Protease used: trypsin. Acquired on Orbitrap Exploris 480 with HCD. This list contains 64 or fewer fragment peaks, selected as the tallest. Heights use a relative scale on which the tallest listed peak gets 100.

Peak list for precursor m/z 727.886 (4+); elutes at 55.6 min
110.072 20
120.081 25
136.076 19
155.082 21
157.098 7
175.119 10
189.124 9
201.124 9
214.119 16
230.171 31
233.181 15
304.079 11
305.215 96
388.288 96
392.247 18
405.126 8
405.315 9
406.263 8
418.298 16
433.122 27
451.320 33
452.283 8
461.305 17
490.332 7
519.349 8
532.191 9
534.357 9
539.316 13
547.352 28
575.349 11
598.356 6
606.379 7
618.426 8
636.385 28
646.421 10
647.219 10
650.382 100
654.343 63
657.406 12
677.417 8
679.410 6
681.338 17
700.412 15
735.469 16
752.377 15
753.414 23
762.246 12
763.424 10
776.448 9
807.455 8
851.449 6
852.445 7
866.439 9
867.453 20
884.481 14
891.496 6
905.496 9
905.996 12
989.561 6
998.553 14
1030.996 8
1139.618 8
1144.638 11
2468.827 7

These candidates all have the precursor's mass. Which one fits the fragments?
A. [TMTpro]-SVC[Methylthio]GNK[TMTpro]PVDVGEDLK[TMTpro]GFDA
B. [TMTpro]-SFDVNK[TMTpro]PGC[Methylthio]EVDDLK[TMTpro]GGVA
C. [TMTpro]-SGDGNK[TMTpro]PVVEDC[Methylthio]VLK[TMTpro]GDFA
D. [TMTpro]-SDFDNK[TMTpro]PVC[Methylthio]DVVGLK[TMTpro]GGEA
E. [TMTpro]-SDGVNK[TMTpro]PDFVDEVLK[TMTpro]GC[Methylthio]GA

The answer is B, [TMTpro]-SFDVNK[TMTpro]PGC[Methylthio]EVDDLK[TMTpro]GGVA.

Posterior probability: 99%
Peaks accounted for: imm F at 120.08, y2+ at 189.12, int. GGV at 214.12, int. PGC[Methylthio] at 304.08, tag ion at 305.22, b1+ at 392.25, int. PGC[Methylthio]E at 433.12, int. PGC[Methylthio]EV at 532.19, b2+ at 539.32, int. K[TMTpro]GG at 547.35, int. VNK[TMTpro] at 646.42, int. PGC[Methylthio]EVD at 647.22, b6++ at 650.38, b3+ at 654.34, y5+ at 735.47, b4+ at 753.41, int. DDLK[TMTpro] at 776.45, b10++ at 866.44, b5+ at 867.45, b13++ at 1031.00